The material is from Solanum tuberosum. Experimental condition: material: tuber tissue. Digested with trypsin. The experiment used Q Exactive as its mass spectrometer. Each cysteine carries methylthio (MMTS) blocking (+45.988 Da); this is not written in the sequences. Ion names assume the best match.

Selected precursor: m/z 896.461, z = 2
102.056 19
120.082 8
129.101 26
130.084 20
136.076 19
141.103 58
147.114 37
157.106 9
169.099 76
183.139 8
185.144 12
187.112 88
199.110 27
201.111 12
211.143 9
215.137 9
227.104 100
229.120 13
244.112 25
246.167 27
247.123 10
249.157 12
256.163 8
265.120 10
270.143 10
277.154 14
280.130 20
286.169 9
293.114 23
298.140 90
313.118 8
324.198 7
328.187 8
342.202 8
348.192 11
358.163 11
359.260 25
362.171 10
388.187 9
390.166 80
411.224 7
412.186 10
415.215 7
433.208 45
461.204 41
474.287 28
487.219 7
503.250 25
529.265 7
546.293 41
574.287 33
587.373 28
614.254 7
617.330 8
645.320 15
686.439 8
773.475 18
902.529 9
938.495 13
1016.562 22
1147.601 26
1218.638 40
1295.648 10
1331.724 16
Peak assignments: 147.114 [y1 +K], 359.260 [y3 +LV], 474.287 [y4 +D], 587.373 [y5 +L], 686.439 [y6 +V], 773.475 [y7 +S], 902.529 [y8 +E], 1016.562 [y9 +N], 1147.601 [y10 +M], 1218.638 [y11 +A], 1331.724 [y12 +L], 169.099 [b2 +AP], 298.140 [b3 +E], 461.204 [b4 +Y], 574.287 [b5 +L], 645.320 [b6 +A], 129.101 [y1-H2O], 130.084 [y1-NH3], 280.130 [b3-H2O], 141.103 [a2], 270.143 [a3], 433.208 [a4], 546.293 [a5], 617.330 [a6], 227.104 [int PE], 229.120 [int LD], 249.157 [int YL-CO], 265.120 [int EY-CO], 277.154 [int YL], 293.114 [int EY], 328.187 [int VLD], 342.202 [int LDL], 348.192 [int YLA], 390.166 [int PEY], 415.215 [int SVLD], 503.250 [int PEYL], 102.056 [E immonium], 136.076 [Y immonium]
What it could be:
  APEYLAMNESVLDLVK	0.99
Calculated mass: 1790.9124 Da
Explained intensity: 75%
Order taken from the database: A1-P2, L14-V15